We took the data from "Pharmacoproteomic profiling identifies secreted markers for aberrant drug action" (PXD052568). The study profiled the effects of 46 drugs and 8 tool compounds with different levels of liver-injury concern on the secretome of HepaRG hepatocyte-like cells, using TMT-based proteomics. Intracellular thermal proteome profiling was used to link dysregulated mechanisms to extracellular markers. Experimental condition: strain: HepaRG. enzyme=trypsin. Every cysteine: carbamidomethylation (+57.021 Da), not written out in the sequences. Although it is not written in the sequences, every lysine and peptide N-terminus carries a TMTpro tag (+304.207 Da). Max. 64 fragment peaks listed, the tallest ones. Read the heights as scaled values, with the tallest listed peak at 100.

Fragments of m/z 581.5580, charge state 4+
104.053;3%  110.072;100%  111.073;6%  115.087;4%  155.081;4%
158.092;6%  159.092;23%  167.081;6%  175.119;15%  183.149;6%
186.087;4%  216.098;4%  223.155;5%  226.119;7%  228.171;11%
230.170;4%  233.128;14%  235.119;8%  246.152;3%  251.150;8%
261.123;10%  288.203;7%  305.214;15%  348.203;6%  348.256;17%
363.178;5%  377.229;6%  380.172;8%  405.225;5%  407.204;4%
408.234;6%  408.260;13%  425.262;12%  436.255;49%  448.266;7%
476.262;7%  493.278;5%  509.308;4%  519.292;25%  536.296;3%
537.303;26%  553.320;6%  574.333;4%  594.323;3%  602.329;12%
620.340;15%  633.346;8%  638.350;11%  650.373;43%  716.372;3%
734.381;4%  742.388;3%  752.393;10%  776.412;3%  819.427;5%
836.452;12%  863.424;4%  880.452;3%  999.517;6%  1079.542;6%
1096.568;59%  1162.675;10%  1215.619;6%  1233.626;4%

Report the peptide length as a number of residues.
It has 17 residues.

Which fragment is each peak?
104.05 = imm M | 110.07 = imm H | 111.07 = imm H+i | 155.08 = int GP | 158.09 = y1-NH3 | 159.09 = imm W | 175.12 = y1 | 186.09 = int NA | 216.10 = int TN | 223.16 = int LH-CO | 226.12 = int PQ | 233.13 = int PY-CO | 235.12 = int HP | 251.15 = int LH | 261.12 = int PY | 288.20 = y2 | 305.21 = intact tag | 348.20 = int PLH | 363.18 = int PQH | 405.23 = int GPLH | 408.23 = y3-NH3 | 408.26 = a1 | 425.26 = y3 | 436.26 = b1 | 476.26 = int PQHL | 509.31 = a2 | 519.29 = b2-H2O | 536.30 = y4-NH3 | 537.30 = b2 | 553.32 = y4 | 620.34 = b3-H2O | 633.35 = y5-NH3 | 638.35 = b3 | 650.37 = y5 | 734.38 = b4-H2O | 742.39 = y12-NH3²⁺ | 752.39 = b4 | 819.43 = y6-NH3 | 836.45 = y6 | 863.42 = b6-NH3 | 880.45 = b6 | 999.52 = y7 | 1079.54 = y8-NH3 | 1096.57 = y8 | 1233.63 = y9

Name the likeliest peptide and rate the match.
MTTNAGPLHPYWPQHLR [secure]